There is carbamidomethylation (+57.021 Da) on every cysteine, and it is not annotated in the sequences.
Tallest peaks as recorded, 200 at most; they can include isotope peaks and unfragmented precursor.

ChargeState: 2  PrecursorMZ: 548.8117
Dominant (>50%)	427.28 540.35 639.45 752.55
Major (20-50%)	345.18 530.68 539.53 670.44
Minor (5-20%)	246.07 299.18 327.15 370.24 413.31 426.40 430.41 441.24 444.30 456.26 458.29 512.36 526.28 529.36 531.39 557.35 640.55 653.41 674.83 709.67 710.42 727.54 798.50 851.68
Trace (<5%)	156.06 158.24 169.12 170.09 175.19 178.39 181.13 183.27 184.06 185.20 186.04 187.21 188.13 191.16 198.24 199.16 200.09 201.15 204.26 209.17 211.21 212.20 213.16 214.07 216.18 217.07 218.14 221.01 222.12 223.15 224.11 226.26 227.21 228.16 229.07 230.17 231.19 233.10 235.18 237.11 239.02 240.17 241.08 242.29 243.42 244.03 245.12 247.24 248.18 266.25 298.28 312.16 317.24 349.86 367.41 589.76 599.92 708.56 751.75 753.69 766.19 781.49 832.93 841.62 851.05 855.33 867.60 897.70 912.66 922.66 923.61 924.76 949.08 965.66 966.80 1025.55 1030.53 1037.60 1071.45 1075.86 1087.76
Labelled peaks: 242.29 -> y2 +GR(+10.01), 299.18 -> y3 +G, 370.24 -> y4 +A, 427.28 -> y5 +G, 540.35 -> y6 +I, 639.45 -> y7 +V, 752.55 -> y8 +L, 851.68 -> y9 +V, 426.40 -> y9 2+, 965.66 -> y10 +N, 246.07 -> b2 +MN, 345.18 -> b3 +V, 458.29 -> b4 +L, 557.35 -> b5 +V, 670.44 -> b6 +I, 727.54 -> b7 +G, 798.50 -> b8 +A, 327.15 -> b3-H2O, 441.24 -> b4-NH3, 653.41 -> b6-NH3, 710.42 -> b7-NH3, 781.49 -> b8-NH3, 430.41 -> a4, 529.36 -> a5, 539.53 -> parent-H2O 2+, 640.55 -> y7 iso1, 753.69 -> y8 iso1, 966.80 -> y10 iso1
Likeliest peptide: MNVLVIGAGGR(+10.01) (prob. 99%)
Modified residues: a heavy SILAC label on R11 | Formula: C40[13C]6H83N11[15N]4O13S | Mass error: -0.9 ppm | Bonds covered: 9 of 10 | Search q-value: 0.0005 | Observed mass: 1095.609 Da

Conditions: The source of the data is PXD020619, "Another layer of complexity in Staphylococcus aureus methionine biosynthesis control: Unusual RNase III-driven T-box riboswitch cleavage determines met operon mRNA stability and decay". The specimen is from Staphylococcus aureus subsp. aureus str. Newman. Conditions of this sample: strain: Newman; material: cells; medium: chemically defined medium without methionine; treatment: methionine addition after methionine deprivation; dose: 10 mM methionine. Proteolysis: trypsin. Expect fragment mass errors of up to 0.5 m/z.